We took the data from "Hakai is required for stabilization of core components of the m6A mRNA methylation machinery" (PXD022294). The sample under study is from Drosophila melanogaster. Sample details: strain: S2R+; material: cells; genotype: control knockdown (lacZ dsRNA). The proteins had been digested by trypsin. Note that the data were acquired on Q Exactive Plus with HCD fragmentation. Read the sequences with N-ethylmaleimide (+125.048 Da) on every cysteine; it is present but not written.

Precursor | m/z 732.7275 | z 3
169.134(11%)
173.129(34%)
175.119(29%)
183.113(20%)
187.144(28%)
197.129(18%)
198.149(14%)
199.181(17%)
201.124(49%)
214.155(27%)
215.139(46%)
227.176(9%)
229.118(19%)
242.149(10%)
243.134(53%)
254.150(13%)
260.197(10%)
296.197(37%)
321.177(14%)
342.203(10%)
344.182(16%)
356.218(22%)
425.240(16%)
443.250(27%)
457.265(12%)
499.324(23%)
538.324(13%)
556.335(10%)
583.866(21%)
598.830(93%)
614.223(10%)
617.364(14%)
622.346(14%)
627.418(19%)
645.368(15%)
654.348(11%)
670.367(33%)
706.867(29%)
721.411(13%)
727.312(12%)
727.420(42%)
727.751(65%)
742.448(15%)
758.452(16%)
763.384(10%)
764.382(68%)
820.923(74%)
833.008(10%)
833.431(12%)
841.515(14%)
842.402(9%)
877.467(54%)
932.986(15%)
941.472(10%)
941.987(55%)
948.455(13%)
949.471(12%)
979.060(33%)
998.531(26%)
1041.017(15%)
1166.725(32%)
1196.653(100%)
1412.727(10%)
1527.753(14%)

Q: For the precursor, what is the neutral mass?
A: First m/z − 1.00728, then × 3: 2195.161 Da.

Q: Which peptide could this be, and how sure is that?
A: VTIELLDSEPEEVDKPAALK
How sure: very high, 99%
Other possibilities: none found

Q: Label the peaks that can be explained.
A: [(173.129, "a2"), (183.113, "b2-H2O"), (187.144, "int TI-CO"), (197.129, "int TI-H2O"), (199.181, "int LL-CO"), (201.124, "b2"), (215.139, "int TI"), (227.176, "int LL"), (229.118, "int LD"), (243.134, "int IE"), (260.197, "y2"), (296.197, "b3-H2O"), (342.203, "int LLD"), (344.182, "int TIE"), (356.218, "int IEL"), (425.240, "b4-H2O"), (443.250, "b4"), (457.265, "int TIEL"), (499.324, "y5"), (538.324, "b5-H2O"), (556.335, "b5"), (598.830, "y11++"), (627.418, "y6"), (654.348, "y12-H2O++"), (706.867, "y13++"), (742.448, "y7"), (764.382, "y14++"), (820.923, "y15++"), (841.515, "y8"), (877.467, "y16++"), (932.986, "y17-H2O++"), (941.987, "y17++"), (998.531, "y18++"), (1196.653, "y11"), (1412.727, "y13"), (1527.753, "y14")]

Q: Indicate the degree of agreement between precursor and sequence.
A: By calculation the m/z is 732.7264, which means an error of +1.5 ppm.